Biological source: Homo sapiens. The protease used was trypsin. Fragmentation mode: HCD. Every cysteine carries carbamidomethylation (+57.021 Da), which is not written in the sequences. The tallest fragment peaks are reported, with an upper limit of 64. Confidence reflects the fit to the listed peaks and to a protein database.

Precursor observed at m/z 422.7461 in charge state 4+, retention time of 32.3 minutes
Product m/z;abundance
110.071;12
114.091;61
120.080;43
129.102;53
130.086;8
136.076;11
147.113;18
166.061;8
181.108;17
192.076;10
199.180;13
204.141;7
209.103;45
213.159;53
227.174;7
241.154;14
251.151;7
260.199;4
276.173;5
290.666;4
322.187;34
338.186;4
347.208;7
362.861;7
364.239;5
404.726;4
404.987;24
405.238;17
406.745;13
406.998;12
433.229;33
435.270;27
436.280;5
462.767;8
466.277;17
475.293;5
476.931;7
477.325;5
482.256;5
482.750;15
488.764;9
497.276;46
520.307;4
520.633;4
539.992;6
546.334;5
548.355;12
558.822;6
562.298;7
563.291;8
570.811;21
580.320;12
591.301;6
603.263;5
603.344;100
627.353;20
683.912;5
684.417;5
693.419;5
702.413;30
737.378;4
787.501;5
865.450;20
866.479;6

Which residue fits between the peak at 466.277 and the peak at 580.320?
Between the peaks lies a gap of 114.043, matching asparagine (N), for which the residue mass is 114.043.

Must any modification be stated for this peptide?
None.

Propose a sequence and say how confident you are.
AHLILFKGDLNYRK
Estimated probability: 0.99

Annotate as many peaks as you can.
129.102 y1-18; 497.276 y8^2; 209.103 b2; 120.080 immonium F; 322.187 b3; 433.229 y7^2; 435.270 b4; 404.987 y13^4; 570.811 y9^2; 865.450 y7; 627.353 y10^2; 147.113 y1; 181.108 a2; 466.277 y3; 405.238 y13^4 13C; 199.180 internal LI-28; 110.071 immonium H; 548.355 b5; 580.320 y4; 136.076 immonium Y; 488.764 y8-17^2; 563.291 y4-17; 130.086 y1-17; 251.151 internal HL; 227.174 internal LI; 347.208 y5^2; 562.298 y9-17^2; 290.666 y4^2